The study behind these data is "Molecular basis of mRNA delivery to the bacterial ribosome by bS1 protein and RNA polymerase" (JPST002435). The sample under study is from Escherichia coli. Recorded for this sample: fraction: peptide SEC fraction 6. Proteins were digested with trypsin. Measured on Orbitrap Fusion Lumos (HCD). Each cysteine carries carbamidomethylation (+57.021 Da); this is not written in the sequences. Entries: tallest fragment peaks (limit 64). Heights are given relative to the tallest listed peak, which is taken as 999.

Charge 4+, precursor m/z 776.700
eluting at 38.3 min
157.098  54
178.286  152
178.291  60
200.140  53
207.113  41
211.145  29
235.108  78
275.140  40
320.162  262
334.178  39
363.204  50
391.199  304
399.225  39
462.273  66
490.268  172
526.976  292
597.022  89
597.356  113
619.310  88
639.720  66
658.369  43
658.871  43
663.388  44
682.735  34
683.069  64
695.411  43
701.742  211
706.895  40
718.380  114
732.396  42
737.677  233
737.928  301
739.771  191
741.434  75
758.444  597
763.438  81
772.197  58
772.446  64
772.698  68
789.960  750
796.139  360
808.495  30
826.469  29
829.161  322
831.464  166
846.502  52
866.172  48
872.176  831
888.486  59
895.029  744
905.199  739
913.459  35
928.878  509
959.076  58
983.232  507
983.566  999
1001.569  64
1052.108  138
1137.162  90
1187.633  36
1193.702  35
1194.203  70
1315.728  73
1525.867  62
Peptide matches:
#1 GVYAVEVLGLGEKPLPGVANIGTRPTVAGIR: 99%
Elemental formula: C140H235N39O40
Theoretical neutral mass: 3102.7554 Da
Share of listed intensity explained: 94%
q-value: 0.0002
Protein: Bifunctional riboflavin kinase/FMN adenylyltransferase (ribF, P0AG42)
Residues the ladder does not order: G1-V2, G17-V18, A19-R31
Explained peaks: b2 = 157.10; int YA-CO = 207.11; int PL = 211.15; int YA = 235.11; b3 = 320.16; int VYA = 334.18; a4 = 363.20; b4 = 391.20; int AVEV = 399.23; a5 = 462.27; b5 = 490.27; y16+++ = 526.98; y18+++ = 597.02; y18+++ isotope = 597.36; b6 = 619.31; y19+++ = 639.72; b13++ = 658.37; b13++ isotope = 658.87; y13++ = 663.39; y20+++ = 682.74; y20+++ isotope = 683.07; y21+++ = 701.74; b14++ = 706.90; b7 = 718.38; y29++++ = 737.68; y29++++ isotope = 737.93; y15++ = 741.43; y23+++ = 758.44; b15++ = 763.44; prec-H2O++++ = 772.20; prec-NH3++++ = 772.45; prec-NH3++++ isotope = 772.70; y16++ = 789.96; y24+++ = 796.14; y25+++ = 829.16; b8 = 831.46; y17++ = 846.50; y26+++ = 872.18; b9 = 888.49; y18++ = 895.03; y27+++ = 905.20; y28+++ = 928.88; y19++ = 959.08; y29+++ = 983.23; b10-H2O = 983.57; b10 = 1001.57; y21++ = 1052.11; y23++ = 1137.16; b12 = 1187.63; y24++ = 1193.70; y24++ isotope = 1194.20; b13 = 1315.73; b15 = 1525.87